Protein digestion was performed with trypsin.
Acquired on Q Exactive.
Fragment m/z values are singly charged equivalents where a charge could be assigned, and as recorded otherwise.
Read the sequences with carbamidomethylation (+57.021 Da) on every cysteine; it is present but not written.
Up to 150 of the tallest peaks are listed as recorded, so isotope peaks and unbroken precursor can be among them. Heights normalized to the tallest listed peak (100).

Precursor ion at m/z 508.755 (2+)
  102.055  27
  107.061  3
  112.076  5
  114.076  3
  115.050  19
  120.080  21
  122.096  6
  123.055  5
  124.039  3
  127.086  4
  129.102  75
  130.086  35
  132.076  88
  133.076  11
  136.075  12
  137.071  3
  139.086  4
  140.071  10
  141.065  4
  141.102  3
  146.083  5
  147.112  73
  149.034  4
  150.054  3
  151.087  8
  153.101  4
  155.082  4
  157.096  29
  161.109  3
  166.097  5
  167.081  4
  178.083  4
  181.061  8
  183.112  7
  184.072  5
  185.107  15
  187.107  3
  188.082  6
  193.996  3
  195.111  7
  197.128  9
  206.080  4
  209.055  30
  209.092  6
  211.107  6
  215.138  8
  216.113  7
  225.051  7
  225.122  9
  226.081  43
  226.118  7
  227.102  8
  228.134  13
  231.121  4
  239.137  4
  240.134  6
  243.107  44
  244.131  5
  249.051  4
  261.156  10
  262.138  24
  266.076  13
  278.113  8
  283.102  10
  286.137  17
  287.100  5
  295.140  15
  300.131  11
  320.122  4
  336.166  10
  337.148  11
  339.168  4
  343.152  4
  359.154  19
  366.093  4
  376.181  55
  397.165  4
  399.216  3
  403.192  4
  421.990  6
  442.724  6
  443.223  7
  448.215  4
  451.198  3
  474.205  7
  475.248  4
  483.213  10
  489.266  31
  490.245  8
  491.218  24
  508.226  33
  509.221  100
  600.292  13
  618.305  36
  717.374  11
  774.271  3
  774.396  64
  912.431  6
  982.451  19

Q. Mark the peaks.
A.
  147.112 y1
  262.138 y2
  376.181 y3
  489.266 y4
  618.305 y5
  717.374 y6
  774.396 y7
  243.107 b2
  300.131 b3
  129.102 y1-H2O
  130.086 y1-NH3
  244.131 y2-H2O
  359.154 y3-NH3
  600.292 y5-H2O
  442.724 y8-H2O++
  443.223 y8-NH3++
  226.081 b2-NH3
  283.102 b3-NH3
  286.137 GVE internal
  102.055 imm E

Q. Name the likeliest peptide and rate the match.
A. NQGVEINDK (secure, 99%)

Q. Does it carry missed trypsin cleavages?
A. Zero.

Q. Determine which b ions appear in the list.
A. b2 and b3.